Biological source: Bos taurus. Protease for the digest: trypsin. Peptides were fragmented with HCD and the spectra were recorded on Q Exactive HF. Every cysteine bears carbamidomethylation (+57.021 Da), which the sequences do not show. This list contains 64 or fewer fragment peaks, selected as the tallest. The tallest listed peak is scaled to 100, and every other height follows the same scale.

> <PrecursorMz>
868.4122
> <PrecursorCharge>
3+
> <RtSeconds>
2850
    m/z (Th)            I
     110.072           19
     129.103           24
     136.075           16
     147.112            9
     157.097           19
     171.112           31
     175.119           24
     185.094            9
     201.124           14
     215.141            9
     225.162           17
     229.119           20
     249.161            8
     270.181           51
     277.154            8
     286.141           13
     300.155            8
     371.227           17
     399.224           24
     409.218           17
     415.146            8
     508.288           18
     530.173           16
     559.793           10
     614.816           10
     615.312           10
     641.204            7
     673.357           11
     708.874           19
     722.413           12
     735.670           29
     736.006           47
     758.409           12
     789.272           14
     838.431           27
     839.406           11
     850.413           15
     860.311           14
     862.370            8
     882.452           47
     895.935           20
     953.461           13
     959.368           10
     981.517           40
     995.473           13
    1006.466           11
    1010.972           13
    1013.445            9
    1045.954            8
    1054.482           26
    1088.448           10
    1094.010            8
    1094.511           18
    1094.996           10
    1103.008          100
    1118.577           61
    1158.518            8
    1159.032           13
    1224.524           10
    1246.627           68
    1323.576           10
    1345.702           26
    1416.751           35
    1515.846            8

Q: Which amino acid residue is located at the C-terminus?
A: The residue is arginine (R).

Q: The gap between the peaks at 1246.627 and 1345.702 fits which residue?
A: The gap equals 99.075 and corresponds to valine (V), which has a residue mass of 99.068.

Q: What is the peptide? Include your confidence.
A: LGVEPSDDDCVAVQHVCTIVSFR, very strong, 99%

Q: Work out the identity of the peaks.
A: immonium H at 110.072, int GV-CO at 129.103, int GV at 157.097, b2+ at 171.112, y1+ at 175.119, int PS at 185.094, int VE-CO at 201.124, int TI at 215.141, int VE at 229.119, b3+ at 270.181, int GVE at 286.141, a4+ at 371.227, b4+ at 399.224, y3+ at 409.218, int PSDD at 415.146, y4+ at 508.288, int PSDDD at 530.173, y9++ at 559.793, y10-H2O++ at 614.816, y10-NH3++ at 615.312, y11++ at 673.357, y12++ at 708.874, y6+ at 722.413, y13++ at 758.409, y14++ at 838.431, y7+ at 882.452, y15++ at 895.935, y16++ at 953.461, y8+ at 981.517, y17++ at 1010.972, y18++ at 1054.482, y19-H2O++ at 1094.010, y19-H2O++ isotope at 1094.511, y19++ at 1103.008, y9+ at 1118.577, y20-H2O++ at 1158.518, y10+ at 1246.627, y11+ at 1345.702, y12+ at 1416.751

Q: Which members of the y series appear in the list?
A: y1, y3, y4, y6, y7, y8, y9, y10, y11, y12, y13, y14, y15, y16, y17, y18 and y19.

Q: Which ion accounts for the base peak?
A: The ion at m/z 1103.008 is y19++, corresponding to the last 19 residues (PSDDDCVAVQHVCTIVSFR), charge 2+.

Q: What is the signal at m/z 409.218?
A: m/z 409.218 is identified as y3+, representing the last 3 residues (SFR), charge 1+.

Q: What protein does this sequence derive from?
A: hexokinase (HK1, A0A3Q1M0F0), residues 437 to 459.